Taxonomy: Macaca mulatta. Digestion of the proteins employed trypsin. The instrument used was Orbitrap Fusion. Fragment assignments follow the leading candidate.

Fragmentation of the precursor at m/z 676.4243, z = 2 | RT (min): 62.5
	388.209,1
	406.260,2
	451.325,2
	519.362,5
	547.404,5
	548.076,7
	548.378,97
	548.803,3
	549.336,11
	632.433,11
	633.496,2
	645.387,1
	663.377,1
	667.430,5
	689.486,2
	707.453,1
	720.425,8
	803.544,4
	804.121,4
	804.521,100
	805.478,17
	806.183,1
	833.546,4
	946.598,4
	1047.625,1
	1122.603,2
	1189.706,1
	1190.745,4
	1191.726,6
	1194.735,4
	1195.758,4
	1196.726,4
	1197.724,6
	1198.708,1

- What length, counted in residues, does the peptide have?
  It has 7 residues.

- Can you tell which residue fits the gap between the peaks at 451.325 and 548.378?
  A residue mass of 97.053, that of proline (P), matches the observed gap of 97.053.

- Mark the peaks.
  548.378 (y2) | 632.433 (b3) | 720.425 (y4) | 519.362 (b2) | 667.430 (precursor-H2O²⁺) | 946.598 (y6) | 406.260 (b1) | 451.325 (y1) | 645.387 (y3-H2O)

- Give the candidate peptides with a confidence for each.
  (+304.21)-TLLGDPK(+304.21)
Est. probability: 99%

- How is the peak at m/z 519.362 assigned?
  It is b2 at m/z 519.362: the first 2 residues (TL), charge 1+.

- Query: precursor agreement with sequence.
  Theoretical m/z 676.4257; mass error -2.0 ppm.